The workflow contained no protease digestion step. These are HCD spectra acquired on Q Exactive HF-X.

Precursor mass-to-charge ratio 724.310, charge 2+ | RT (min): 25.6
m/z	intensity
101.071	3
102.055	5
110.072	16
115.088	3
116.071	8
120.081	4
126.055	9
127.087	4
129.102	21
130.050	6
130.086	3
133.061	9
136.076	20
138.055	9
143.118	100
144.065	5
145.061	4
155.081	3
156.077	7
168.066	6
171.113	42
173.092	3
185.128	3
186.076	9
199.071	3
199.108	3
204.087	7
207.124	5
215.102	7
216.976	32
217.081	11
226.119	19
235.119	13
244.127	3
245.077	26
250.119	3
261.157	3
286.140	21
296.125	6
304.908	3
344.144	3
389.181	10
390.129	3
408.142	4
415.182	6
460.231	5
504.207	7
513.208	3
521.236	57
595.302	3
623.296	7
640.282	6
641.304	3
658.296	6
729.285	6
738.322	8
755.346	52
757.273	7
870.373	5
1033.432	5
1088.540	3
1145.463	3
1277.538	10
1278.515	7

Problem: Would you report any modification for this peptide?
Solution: None to report.

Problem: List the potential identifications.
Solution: AVDEYDPHPQYN (confident)

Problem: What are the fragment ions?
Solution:
101.071  imm(Q)
102.055  imm(E)
110.072  imm(H)
133.061  y1
136.076  imm(Y)
143.118  a2
171.113  b2
207.124  int. PH-28
215.102  int. VD
217.081  int. DE-28
226.119  int. PQ
235.119  int. PH
245.077  int. DE
286.140  b3
296.125  y2
344.144  int. VDE
389.181  int. PQY
390.129  int. DEY-18
408.142  int. DEY
415.182  b4
460.231  int. PHPQ
504.207  y4-17
513.208  int. YDPH
521.236  y4
623.296  int. PHPQY
658.296  y5
738.322  y6-17
755.346  y6
870.373  y7
1033.432  y8
1145.463  y9-17

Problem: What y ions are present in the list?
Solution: y1, y2, y4, y5, y6, y7 and y8.

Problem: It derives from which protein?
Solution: Cuticle protein (HERILL_LOCUS7065, A0A7R8YT47), residues 63 to 74; number of other genes with the same peptide: 10.

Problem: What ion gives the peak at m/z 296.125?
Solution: You are looking at y2 at m/z 296.125, which corresponds to the last 2 residues (YN), charge 1+.